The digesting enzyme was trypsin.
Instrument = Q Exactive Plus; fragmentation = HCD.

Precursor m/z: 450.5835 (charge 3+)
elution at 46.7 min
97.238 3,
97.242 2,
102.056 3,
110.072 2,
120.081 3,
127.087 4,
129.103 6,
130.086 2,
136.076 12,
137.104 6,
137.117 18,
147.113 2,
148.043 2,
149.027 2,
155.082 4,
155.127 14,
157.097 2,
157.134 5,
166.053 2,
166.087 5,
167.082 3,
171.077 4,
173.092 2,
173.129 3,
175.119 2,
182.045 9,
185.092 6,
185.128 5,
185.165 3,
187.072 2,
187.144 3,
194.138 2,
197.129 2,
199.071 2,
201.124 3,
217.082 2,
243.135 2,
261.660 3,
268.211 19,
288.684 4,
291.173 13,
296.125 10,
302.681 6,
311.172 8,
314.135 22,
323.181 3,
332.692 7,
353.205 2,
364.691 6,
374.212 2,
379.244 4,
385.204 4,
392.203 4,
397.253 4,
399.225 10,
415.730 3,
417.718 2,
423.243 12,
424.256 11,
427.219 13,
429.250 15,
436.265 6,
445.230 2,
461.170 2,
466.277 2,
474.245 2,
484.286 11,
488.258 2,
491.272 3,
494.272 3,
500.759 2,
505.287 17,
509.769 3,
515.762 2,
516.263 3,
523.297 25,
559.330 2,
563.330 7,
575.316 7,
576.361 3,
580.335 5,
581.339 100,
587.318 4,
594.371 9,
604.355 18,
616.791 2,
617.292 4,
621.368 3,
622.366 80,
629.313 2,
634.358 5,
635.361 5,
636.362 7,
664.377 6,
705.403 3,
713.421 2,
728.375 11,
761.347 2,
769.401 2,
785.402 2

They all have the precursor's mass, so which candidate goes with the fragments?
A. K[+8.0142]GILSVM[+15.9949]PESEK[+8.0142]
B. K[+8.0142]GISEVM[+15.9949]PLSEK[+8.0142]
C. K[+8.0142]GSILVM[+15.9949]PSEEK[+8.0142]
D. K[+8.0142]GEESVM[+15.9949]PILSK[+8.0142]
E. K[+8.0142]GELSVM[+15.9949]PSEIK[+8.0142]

Choose E, K[+8.0142]GELSVM[+15.9949]PSEIK[+8.0142].

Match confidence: almost certain
Fragment annotation:
immonium E: 102.056
y1-H2O: 137.117
y1: 155.127
int(PS-CO): 157.097
int(PS-H2O): 167.082
int(LS-CO): 173.129
int(PS): 185.092
int(GE): 187.072
b2: 194.138
int(SE-H2O): 199.071
int(LS): 201.124
int(SE): 217.082
int(EL): 243.135
y2: 268.211
y5^2: 291.173
int(PSE-H2O): 296.125
b6-H2O^2: 302.681
int(PSE): 314.135
b3: 323.181
y6-CH4SO^2: 332.692
y6^2: 364.691
y3-H2O: 379.244
b7^2: 385.204
y3: 397.253
int(PSEI): 427.219
prec-CH4SO^3: 429.250
b4: 436.265
int(M[+15.9949]PSE): 461.170
y4-H2O: 466.277
y4: 484.286
b5-H2O: 505.287
b5: 523.297
y5-H2O: 563.330
y5: 581.339
a6: 594.371
b6-H2O: 604.355
b6: 622.366
y6-CH4SO: 664.377
b7-CH4SO: 705.403
y6: 728.375
b7: 769.401